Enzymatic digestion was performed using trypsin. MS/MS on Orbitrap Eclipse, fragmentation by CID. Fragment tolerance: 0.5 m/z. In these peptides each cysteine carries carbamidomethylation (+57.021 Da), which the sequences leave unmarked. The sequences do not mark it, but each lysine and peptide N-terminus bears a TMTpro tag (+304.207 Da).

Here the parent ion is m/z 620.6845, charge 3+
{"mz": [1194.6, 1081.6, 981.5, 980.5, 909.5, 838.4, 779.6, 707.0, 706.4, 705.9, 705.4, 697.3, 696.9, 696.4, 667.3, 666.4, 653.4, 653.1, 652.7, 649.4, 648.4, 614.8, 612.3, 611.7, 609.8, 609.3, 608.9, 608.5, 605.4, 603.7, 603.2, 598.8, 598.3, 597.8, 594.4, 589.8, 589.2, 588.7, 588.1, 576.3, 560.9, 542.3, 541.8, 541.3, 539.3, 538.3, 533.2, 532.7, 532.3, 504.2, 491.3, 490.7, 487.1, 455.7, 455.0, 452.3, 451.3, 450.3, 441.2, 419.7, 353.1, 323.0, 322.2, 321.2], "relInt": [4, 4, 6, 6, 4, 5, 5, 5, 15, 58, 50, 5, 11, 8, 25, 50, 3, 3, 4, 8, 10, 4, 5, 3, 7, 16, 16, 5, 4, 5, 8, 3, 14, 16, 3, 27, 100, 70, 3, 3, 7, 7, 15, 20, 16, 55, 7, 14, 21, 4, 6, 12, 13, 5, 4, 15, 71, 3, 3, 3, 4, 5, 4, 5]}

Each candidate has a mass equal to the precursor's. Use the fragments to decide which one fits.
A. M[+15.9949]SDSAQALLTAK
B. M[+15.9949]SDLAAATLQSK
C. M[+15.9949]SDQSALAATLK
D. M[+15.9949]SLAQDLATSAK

Candidate B. Matched b and y ions by option: 6 for A, 12 for B, 5 for C and 6 for D.

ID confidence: 99%
Fragment assignments: 451.3 -> y1 | 588.7 -> b9-H2O 2+ | 538.3 -> y2 | 705.4 -> b11 2+ or y11 2+ | 666.4 -> y3 | 667.3 -> y3 M+1 | 532.3 -> b8-H2O 2+ | 541.3 -> b8 2+ | 597.8 -> b9 2+ | 490.7 -> b7 2+ | 648.4 -> y3-H2O | 980.5 -> b7 | 779.6 -> y4 | 838.4 -> b5 | 909.5 -> b6 | 1081.6 -> b8 | 1194.6 -> b9